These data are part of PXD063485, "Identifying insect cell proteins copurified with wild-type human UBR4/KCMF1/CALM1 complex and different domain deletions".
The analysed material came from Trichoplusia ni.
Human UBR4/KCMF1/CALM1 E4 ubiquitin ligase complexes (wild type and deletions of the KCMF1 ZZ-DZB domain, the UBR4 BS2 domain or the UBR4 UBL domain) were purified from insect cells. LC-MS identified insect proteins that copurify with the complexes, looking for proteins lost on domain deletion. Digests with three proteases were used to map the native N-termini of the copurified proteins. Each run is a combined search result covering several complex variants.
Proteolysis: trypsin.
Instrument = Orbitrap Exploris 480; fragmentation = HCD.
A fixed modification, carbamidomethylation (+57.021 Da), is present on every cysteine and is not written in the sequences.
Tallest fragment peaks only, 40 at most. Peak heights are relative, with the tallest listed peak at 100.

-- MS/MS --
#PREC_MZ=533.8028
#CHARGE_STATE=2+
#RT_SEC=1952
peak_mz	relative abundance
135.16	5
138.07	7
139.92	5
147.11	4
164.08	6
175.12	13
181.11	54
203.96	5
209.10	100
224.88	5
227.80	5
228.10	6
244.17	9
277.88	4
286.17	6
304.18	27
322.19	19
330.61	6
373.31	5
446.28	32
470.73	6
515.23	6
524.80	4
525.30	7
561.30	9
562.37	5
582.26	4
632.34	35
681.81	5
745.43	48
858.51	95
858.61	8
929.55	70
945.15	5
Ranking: {"HALLADSLAR": 0.99}
Modifications: none
Theoretical neutral mass: 1065.5931 Da
Mass error: -1.9 ppm
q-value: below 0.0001
Source protein: Spectrin beta chain, non-erythrocytic 1 isoform X1 (LOC113507246, A0A7E5WZP3)
Position in protein: 1832-1841
Peak annotations: 209.10 (b2), 858.51 (y8), 929.55 (y9), 181.11 (a2), 745.43 (y7), 632.34 (y6), 446.28 (y4), 304.18 (b3-H2O), 322.19 (b3), 175.12 (y1), 561.30 (y5), 524.80 (p-H2O++)